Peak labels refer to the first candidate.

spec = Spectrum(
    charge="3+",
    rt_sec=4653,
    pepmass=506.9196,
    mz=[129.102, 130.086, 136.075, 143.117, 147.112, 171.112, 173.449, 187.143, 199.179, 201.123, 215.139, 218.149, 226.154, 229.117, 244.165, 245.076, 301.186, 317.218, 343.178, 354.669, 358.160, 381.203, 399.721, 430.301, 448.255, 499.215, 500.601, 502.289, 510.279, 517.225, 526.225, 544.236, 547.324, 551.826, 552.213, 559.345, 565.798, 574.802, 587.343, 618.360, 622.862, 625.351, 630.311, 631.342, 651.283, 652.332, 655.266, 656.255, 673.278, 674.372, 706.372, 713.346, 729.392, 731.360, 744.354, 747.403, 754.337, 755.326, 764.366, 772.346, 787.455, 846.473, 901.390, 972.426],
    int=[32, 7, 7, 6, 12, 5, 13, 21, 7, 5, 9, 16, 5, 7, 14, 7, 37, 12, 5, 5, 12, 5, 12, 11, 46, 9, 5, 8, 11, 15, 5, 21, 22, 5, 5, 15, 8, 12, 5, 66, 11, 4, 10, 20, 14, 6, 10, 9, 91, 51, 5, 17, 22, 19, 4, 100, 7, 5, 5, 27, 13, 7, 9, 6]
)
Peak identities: 129.10 [y1-H2O]; 130.09 [y1-NH3]; 143.12 [int AV-CO]; 147.11 [y1]; 171.11 [int AV]; 201.12 [int EV-CO]; 226.15 [y2-H2O]; 229.12 [int EV]; 244.17 [y2]; 245.08 [int DE]; 301.19 [y3]; 358.16 [int EVE]; 448.26 [y4]; 526.23 [b5-H2O]; 544.24 [b5]; 547.32 [y5]; 618.36 [y6]; 655.27 [b6-H2O]; 656.26 [b6-NH3]; 673.28 [b6]; 729.39 [y7-H2O]; 744.35 [a7]; 747.40 [y7]; 754.34 [b7-H2O]; 755.33 [b7-NH3]; 772.35 [b7]; 846.47 [y8]; 901.39 [b8]; 972.43 [b9]
Sequence: KNEGDEVEAVFGPK (0.99)
Modified residues: none | Formula: C66H103N17O24 | Theoretical neutral mass: 1517.7362 Da | Intensity explained: 60% | Cleavages seen: 9 of 13 | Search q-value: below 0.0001

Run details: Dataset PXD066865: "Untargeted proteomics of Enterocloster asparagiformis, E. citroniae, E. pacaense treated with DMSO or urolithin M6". Sample details: material: cell lysate; treatment: vehicle (DMSO); time: 4 h. For digestion, trypsin was used. Instrument of acquisition: Orbitrap Fusion.